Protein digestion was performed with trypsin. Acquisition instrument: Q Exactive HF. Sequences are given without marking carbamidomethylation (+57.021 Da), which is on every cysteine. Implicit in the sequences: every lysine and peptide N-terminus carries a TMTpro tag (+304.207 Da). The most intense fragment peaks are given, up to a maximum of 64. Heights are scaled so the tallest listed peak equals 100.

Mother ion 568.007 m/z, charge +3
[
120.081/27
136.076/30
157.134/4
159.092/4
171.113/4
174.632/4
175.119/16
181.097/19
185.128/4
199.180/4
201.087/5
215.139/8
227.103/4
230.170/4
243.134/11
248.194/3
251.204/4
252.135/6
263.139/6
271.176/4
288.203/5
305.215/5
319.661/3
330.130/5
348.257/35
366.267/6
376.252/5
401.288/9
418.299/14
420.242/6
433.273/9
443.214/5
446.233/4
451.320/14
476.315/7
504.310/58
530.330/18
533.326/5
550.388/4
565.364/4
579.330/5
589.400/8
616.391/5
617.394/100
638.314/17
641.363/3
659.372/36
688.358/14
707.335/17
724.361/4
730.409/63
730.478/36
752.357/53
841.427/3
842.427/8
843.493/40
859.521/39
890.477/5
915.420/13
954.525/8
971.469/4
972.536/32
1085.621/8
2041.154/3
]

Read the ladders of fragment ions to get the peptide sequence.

The neutral mass calculated from the precursor m/z 568.007 and charge 3+ is 1700.999 Da.

y series read C-terminus first; origin at water plus a proton (19.018):
y1 175.119: +156.101 = R
y2 288.203: +113.084 = L/I
y3 401.288: +113.085 = L/I
y4 530.330: +129.042 = E
y5 659.372: +129.042 = E
y6 730.409: +71.037 = A
y7 843.493: +113.084 = L/I
y8 972.536: +129.043 = E
y9 1085.621: +113.085 = L/I
MH+ minus the last y ion: 616.39 = residues left unassigned

Start at 1.007 (a proton) and follow the b series from the N-terminus:
b1 376.252: +375.245 = A with the terminal +304.21
b2 433.273: +57.021 = G
b3 504.310: +71.037 = A
b4 617.394: +113.084 = L/I
b5 730.478: +113.084 = L/I
b6 859.521: +129.043 = E

Calculated mass 1701.000 Da; matched peptide AGALLELAEELLR. These steps cannot tell L from I.

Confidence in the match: 99%
Peaks accounted for: 175.119 is y1; 288.203 is y2; 401.288 is y3; 530.330 is y4; 659.372 is y5; 730.409 is y6; 843.493 is y7; 972.536 is y8; 1085.621 is y9; 376.252 is b1; 433.273 is b2; 504.310 is b3; 617.394 is b4; 730.478 is b5; 859.521 is b6; 271.176 is y2-NH3; 641.363 is y5-H2O; 954.525 is y8-H2O; 348.257 is a1; 476.315 is a3; 589.400 is a4; 157.134 is internal AL-CO; 185.128 is internal AL; 201.087 is internal AE; 215.139 is internal LE-CO; 243.134 is internal LE; 330.130 is internal AEE; 443.214 is internal ELAE; 305.215 is whole tag